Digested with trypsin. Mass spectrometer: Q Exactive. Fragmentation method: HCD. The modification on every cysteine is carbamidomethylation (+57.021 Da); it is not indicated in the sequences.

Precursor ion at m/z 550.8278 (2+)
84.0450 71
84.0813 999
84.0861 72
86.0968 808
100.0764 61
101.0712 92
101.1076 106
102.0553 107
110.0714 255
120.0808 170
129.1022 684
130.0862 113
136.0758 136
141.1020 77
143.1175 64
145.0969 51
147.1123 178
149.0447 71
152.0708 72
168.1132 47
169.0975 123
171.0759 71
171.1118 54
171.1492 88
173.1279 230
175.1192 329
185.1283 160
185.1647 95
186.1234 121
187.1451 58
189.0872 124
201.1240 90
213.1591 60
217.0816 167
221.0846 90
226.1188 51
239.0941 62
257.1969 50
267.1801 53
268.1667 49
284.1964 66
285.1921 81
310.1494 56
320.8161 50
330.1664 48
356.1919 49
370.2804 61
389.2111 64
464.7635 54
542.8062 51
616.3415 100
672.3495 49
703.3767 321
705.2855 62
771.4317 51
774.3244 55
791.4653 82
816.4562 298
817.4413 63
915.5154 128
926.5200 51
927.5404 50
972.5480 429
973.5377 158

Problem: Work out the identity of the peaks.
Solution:
y1 175.12
y3 389.21
y5 616.34
y6 703.38
y7 816.46
y8 915.52
y9 972.55
b2 186.12
b3 285.19
b9 926.52
b2-H2O 168.11
b2-NH3 169.10
b3-H2O 267.18
b3-NH3 268.17
a1 101.11
a3 257.20
imm(K-NH3) 84.08
imm(L/I) 86.10

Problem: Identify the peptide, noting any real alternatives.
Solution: KGVLSNIVDR (0.99)

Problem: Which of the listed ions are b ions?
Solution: b2, b3 and b9.

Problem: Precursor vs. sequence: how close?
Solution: Expected m/z 550.8248; deviation +5.5 ppm.